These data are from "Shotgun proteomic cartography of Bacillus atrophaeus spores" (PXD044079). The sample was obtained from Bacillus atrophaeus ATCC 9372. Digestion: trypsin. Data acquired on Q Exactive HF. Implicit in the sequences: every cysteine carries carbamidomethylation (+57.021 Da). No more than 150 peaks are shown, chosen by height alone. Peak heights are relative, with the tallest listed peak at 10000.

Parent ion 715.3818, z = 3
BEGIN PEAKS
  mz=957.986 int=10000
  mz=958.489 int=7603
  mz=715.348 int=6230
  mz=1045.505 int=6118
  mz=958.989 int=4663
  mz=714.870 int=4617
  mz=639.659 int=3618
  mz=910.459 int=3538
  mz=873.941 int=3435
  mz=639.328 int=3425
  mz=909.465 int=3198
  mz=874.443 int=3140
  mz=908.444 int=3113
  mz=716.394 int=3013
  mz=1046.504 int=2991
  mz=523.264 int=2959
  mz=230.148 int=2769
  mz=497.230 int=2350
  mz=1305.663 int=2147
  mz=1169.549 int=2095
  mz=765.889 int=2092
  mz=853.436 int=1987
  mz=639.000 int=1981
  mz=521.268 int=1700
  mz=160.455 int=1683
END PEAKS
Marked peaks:
- 908.44: y7
- 1045.51: y8 +H
- 523.26: y8(2+)
- 1305.66: y10 +FI
- 873.94: y14(2+)
- 909.47: y15(2+) +A
- 957.99: y16(2+) +P
- 230.15: b2 +TK
- 497.23: internal PAAEQ
- 874.44: y14(2+)+i
- 958.49: y16(2+)+i
- 958.99: y16(2+)+2i
- 1046.50: y8+i
Top candidate: TKPAAEQLFIHQNTLNYR
ID confidence: high
Alternative assignments: none
Molecular formula: C96H150N28O28 | Calculated monoisotopic mass: 2143.1174 Da | Error: +2.9 ppm | Protein match: Transcriptional regulator (BATR1942_20260, A0ABM5M449) | Location: 363-380 | Taxon: Bacillus atrophaeus | Measured neutral mass: 2143.124 Da | Order taken from the database: T1-K2, A5-L8, F9-I10, Q12-R18